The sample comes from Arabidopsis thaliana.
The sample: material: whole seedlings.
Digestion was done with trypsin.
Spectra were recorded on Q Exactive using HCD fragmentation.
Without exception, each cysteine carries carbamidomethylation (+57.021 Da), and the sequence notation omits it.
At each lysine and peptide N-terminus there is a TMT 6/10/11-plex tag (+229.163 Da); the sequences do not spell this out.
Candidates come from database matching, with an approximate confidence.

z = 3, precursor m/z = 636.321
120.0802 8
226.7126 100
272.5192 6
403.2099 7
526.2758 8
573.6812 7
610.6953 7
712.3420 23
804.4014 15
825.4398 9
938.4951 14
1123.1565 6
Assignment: GFTEGTM(ox)LIGEFFGR [90%]
Modifications: oxidation on M7
Molecular formula: C84[13C]4H132N19[15N]O25S
Calculated mass: 1905.9498 Da
Backbone bonds with an ion: 4 of 14
Measured neutral mass: 1905.941 Da
Interpreted peaks:
120.0802 8 immonium F
226.7126 100 unknown
272.5192 6 unknown
403.2099 7 unknown
526.2758 8 y4
573.6812 7 unknown
610.6953 7 unknown
712.3420 23 y6
804.4014 15 b6-H2O
825.4398 9 y7
938.4951 14 y8
1123.1565 6 unknown